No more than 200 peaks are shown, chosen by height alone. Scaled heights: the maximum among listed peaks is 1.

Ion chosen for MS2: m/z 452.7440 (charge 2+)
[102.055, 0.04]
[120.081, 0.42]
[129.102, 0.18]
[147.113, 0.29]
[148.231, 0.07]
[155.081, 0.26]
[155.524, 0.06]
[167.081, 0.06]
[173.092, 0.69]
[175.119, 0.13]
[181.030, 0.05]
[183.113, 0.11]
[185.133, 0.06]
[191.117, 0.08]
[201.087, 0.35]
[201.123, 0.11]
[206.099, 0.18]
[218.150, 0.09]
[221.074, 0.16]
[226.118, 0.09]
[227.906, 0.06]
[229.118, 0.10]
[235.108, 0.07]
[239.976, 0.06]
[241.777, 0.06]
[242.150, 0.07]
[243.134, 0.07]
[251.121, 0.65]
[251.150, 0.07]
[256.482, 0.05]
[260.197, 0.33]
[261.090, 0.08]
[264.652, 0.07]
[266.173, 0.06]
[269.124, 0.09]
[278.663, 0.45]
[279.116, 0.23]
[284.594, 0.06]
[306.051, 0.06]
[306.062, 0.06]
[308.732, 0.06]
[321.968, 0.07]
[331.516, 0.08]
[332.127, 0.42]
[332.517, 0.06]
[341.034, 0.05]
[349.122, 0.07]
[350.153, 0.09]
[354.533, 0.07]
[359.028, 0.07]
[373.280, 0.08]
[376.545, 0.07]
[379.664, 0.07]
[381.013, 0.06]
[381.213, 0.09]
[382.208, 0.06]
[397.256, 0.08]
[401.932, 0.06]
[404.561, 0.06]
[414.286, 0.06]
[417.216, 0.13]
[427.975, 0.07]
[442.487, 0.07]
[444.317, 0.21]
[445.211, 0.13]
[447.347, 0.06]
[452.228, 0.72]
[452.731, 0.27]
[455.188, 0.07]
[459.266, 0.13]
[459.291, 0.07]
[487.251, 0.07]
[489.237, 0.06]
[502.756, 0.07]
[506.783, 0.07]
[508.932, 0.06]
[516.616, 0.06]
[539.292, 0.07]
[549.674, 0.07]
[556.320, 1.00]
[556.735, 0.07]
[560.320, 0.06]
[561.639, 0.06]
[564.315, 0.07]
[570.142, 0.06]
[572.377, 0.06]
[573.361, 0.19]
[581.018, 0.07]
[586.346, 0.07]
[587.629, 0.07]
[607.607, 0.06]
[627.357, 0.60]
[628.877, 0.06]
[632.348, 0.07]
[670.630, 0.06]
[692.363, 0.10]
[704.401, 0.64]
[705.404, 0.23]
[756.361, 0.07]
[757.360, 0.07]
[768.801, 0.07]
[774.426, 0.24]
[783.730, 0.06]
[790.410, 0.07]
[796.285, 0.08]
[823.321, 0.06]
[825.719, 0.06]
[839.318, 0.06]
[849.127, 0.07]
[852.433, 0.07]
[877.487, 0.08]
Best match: AEMEAILK - firm, 99%
Mods: none
Calculated monoisotopic mass: 903.4736 Da
Matched intensity: 25%
Cleavages seen: 6 of 7
Order not fixed by the main ion series: A1-E2
Peak labels: 102.06 [imm E], 129.10 [y1-H2O], 147.11 [y1], 173.09 [a2], 201.09 [b2], 260.20 [y2], 332.13 [b3], 373.28 [y3], 444.32 [y4], 445.21 [int(MEAI)], 573.36 [y5], 704.40 [y6], 705.40 [y6 isotope]

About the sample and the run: The origin of the sample is Chlamydomonas reinhardtii. Sample details: material: soluble secretome of mating gametes; extract: SDS-PAGE gel slice, tryptic digest. Protein cleavage by trypsin. Acquisition instrument: Orbitrap Fusion.